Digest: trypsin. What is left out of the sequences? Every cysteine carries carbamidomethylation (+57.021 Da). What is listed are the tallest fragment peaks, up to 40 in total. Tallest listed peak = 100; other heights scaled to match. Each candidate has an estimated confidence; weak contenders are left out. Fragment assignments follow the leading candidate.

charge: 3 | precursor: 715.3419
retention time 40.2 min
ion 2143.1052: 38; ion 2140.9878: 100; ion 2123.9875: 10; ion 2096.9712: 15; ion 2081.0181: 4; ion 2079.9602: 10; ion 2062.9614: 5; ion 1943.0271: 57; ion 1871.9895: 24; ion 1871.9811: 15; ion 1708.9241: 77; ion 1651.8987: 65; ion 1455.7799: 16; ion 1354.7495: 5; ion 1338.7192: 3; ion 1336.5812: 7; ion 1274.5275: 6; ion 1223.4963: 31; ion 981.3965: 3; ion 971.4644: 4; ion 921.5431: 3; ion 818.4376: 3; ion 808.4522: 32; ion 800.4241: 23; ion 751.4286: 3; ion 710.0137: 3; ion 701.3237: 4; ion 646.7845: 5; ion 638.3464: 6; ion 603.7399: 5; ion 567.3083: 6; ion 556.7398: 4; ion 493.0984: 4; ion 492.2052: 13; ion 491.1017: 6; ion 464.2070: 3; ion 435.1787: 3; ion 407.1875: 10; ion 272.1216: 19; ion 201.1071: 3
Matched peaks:
567.3083: y(5)
603.7399: b(12)-NH3²⁺
638.3464: y(6)
751.4286: y(7)
808.4522: y(8)
981.3965: b(10)
1223.4963: b(12)
1336.5812: b(13)
Candidates: {"SAAHGYSSYGNQIGLATGYVK": "very likely, 90%"}
Modified residues: none
Calculated mass: 2143.0334 Da
Mass error: -13.8 ppm
Share of listed intensity explained: 14%
Observed mass: 2143.004 Da
Order not fixed by the main ion series: S1-G10, N11-Q12, T17-K21